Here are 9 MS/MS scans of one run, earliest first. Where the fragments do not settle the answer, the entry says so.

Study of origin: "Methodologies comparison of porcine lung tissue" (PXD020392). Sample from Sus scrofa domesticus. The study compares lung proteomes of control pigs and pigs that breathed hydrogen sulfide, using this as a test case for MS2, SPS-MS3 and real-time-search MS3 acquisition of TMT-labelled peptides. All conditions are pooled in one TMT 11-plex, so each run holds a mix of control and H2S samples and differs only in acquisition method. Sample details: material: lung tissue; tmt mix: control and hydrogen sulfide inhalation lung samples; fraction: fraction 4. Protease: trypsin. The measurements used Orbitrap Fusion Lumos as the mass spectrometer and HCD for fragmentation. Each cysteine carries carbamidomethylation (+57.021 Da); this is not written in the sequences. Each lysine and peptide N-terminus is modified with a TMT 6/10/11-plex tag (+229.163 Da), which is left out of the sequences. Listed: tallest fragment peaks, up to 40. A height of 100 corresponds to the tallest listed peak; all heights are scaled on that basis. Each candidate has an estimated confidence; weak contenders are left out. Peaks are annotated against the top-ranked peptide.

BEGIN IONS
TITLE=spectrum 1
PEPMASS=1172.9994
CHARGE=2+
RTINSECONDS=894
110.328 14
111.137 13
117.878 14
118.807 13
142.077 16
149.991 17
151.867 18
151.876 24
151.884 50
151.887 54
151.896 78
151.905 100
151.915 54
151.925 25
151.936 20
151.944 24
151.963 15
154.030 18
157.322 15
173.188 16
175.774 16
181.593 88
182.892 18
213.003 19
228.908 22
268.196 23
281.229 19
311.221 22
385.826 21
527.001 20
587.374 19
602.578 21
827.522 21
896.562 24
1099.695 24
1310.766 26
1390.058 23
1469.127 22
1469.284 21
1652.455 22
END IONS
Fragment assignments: no ion series assigned
Assignment: unknown

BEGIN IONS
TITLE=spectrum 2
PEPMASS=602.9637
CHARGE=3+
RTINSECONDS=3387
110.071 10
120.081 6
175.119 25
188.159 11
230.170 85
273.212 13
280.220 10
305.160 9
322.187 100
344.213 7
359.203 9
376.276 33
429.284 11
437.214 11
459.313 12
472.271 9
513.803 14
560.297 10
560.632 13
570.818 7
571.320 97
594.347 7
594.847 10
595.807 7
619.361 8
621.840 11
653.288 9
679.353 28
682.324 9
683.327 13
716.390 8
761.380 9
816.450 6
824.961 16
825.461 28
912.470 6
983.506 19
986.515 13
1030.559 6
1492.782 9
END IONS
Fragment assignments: 120.08: Imm-F, 175.12: y1, 230.17: whole tag, 305.16: y2-17, 322.19: y2, 437.21: y3, 653.29: y5
Assignment: KTGM[+15.9949]M[+15.9949]DTDDFR
Confidence: medium, 70%
Other possibilities: n/a

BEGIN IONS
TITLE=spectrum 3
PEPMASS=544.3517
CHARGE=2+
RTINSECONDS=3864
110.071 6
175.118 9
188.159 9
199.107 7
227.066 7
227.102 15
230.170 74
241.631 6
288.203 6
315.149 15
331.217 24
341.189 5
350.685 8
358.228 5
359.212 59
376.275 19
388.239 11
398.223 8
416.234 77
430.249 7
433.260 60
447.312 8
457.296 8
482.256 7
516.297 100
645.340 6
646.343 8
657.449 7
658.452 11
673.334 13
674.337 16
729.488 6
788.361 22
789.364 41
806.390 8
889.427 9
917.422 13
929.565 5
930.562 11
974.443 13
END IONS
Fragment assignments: no ion series assigned
Assignment: no reliable match

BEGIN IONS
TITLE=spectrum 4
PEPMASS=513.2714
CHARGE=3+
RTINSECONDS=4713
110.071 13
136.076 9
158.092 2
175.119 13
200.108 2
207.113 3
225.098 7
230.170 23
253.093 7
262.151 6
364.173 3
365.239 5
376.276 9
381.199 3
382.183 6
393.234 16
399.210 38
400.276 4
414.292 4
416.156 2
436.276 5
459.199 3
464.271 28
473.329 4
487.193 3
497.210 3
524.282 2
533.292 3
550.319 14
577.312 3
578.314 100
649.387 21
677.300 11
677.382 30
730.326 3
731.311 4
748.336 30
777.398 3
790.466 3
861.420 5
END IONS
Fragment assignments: 110.07: Imm-H, 136.08: Imm-Y, 158.09: y1-17, 175.12: y1, 200.11: y3^2, 225.10: int HS, 230.17: whole tag, 253.09: int DH, 262.15: y2, 365.24: a1, 381.20: y3-18, 382.18: y3-17, 393.23: b1, 399.21: y3, 416.16: int YDH, 436.28: a2, 464.27: b2, 487.19: int AYDH, 497.21: y4-17, 550.32: a3, 578.31: b3, 649.39: a4, 677.30: y5, 677.38: b4, 730.33: y6-18, 731.31: y6-17, 748.34: y6, 790.47: b5, 861.42: y7
Assignment: YANVIAYDHSR
Confidence: high, 98%
Other possibilities: n/a
Stretches of unproven order: Y7-D8

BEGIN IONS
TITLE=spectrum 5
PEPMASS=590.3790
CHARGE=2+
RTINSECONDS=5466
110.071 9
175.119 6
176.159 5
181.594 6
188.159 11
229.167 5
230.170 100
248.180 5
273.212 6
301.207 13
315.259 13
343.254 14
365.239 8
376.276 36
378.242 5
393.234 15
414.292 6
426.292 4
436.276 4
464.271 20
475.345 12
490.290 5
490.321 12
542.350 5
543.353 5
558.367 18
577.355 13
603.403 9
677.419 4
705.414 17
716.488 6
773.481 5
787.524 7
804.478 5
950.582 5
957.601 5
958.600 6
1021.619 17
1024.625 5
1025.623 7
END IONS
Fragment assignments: 230.17: whole tag, 315.26: a1, 343.25: b1, 376.28: y1, 414.29: b2, 490.32: y3, 577.36: b3, 603.40: y4, 804.48: b6
Assignment: IAYLGGK
Confidence: low, 50%
Other possibilities: n/a

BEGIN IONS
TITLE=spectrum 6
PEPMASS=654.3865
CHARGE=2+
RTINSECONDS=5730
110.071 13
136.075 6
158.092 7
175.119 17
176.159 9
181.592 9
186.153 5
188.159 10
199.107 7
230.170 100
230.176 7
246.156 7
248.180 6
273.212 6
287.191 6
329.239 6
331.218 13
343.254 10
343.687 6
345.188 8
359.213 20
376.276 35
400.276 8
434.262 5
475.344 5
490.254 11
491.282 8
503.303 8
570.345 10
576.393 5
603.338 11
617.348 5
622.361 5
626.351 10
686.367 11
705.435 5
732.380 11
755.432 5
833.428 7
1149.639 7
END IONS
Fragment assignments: 230.17: whole tag, 331.22: a1, 359.21: b1, 376.28: y1, 475.34: y2, 490.25: b2, 576.39: y3, 603.34: b3, 705.44: y4, 732.38: b4, 833.43: b5
Assignment: EMLETVK
Confidence: high, 99%
Other possibilities: n/a
Stretches of unproven order: none

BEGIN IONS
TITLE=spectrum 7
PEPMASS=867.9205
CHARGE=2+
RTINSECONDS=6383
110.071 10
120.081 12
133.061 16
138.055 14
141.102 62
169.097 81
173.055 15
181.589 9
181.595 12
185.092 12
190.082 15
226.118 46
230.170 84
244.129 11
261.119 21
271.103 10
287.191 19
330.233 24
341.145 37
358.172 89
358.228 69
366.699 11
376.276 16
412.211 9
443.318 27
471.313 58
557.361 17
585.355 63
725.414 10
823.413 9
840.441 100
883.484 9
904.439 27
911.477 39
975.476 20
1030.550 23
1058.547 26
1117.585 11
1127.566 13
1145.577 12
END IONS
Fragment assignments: no ion series assigned
Assignment: unknown

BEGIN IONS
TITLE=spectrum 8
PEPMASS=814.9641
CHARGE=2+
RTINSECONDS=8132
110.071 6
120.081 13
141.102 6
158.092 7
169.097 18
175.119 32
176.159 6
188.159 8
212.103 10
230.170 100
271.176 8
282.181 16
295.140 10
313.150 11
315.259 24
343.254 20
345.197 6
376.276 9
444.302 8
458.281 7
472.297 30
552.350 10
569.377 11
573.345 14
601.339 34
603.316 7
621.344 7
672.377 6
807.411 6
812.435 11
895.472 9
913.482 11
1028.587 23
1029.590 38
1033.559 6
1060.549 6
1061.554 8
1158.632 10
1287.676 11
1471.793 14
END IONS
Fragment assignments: 120.08: Imm-F, 141.10: int PA-28, 158.09: y1-17, 169.10: int PA, 175.12: y1, 212.10: int PN, 230.17: whole tag, 271.18: y2-17, 282.18: int PAI, 295.14: int PNT-18, 313.15: int PNT, 315.26: a1, 343.25: b1, 444.30: a2, 472.30: b2, 552.35: y5-17, 569.38: y5, 573.35: a3, 601.34: b3, 812.44: b5, 895.47: b6-18, 913.48: b6, 1028.59: y9, 1060.55: b7, 1061.55: b7 M+1
Assignment: IEEPNTFPAILR
Confidence: high, 99%
Other possibilities: n/a
Taxon: Sus scrofa | Stretches of unproven order: P4-N5, P8-L11

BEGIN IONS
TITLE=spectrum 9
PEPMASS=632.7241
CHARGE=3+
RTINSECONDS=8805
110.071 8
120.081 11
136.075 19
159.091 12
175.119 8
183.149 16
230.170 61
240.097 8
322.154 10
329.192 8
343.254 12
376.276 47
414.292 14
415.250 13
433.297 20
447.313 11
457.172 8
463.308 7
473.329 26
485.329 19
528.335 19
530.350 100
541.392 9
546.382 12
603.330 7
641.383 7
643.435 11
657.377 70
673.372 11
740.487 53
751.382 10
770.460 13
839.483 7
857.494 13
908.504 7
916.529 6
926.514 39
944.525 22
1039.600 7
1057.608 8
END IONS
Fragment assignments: 230.17: whole tag, 376.28: y1, 415.25: b2, 473.33: y2, 528.34: b3, 530.35: y3, 643.44: y4, 657.38: b4, 740.49: y5, 770.46: b5, 839.48: b6-18, 857.49: b6, 916.53: a7, 926.51: b7-18, 944.53: b7, 1039.60: b8-18, 1057.61: b8
Assignment: GQLEISSLVPLGPK
Confidence: high, 99%
Other possibilities: n/a
Stretches of unproven order: G1-Q2